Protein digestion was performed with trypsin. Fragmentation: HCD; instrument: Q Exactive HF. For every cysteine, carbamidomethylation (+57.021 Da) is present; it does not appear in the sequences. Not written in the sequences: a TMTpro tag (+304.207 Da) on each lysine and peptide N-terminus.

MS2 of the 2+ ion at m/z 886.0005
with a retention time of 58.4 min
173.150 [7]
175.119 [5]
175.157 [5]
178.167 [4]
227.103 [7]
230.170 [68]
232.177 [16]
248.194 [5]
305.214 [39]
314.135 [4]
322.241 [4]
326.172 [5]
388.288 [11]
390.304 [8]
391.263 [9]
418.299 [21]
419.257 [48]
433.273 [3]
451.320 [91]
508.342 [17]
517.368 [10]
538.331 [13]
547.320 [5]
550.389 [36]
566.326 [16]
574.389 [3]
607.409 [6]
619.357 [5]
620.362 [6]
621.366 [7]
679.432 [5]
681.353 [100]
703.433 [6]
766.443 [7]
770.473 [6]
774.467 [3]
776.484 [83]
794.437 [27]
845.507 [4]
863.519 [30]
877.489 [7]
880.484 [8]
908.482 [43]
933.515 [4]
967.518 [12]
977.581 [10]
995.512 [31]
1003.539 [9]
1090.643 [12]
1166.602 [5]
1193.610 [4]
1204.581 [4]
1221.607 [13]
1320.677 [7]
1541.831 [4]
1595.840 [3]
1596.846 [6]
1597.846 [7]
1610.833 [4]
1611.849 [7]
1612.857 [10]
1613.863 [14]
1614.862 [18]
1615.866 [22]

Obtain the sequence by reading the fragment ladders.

The precursor, m/z 886.0005 with charge state 2+, has neutral mass 1769.986 Da.

y ladder (C-terminus first), start = water + proton (19.018):
y1 451.320: +432.302 = K(+304.21)
y2 550.389: +99.069 = V
y3 679.432: +129.043 = E
y4 776.484: +97.052 = P
y5 863.519: +87.035 = S
y7 1090.643: +227.124 = a gap (could be A + R, or L/I + N, or Q + V, in either order)
MH+ - last y ion: 680.35 = a gap, left open

b ladder as read from the N-terminus, with a proton (1.007) as the base:
b1 419.257: +418.250 = N with the terminal +304.21
b2 566.326: +147.069 = F
b3 681.353: +115.027 = D
b4 794.437: +113.084 = L/I
b5 908.482: +114.045 = N
b6 995.512: +87.030 = S
b8 1221.607: +226.095 = a gap (could be E + P, in either order)
b9 1320.677: +99.070 = V
From the last b ion to the whole peptide (MH+, less water): 432.31 = K(+304.21)

The match is NFDLNSPEVK (calculated mass 1769.981 Da). The mass differences alone cannot distinguish L from I.

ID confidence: near certain
Annotated peaks: 227.103 internal PE, 305.214 intact tag, 314.135 internal SPE, 326.172 internal PEV, 391.263 a1, 419.257 b1, 451.320 y1, 538.331 a2, 550.389 y2, 566.326 b2, 679.432 y3, 681.353 b3, 766.443 a4, 776.484 y4, 794.437 b4, 845.507 y5-H2O, 863.519 y5, 877.489 parent-NH3++, 880.484 a5, 908.482 b5, 967.518 a6, 995.512 b6, 1090.643 y7, 1193.610 a8, 1204.581 b8-NH3, 1221.607 b8, 1320.677 b9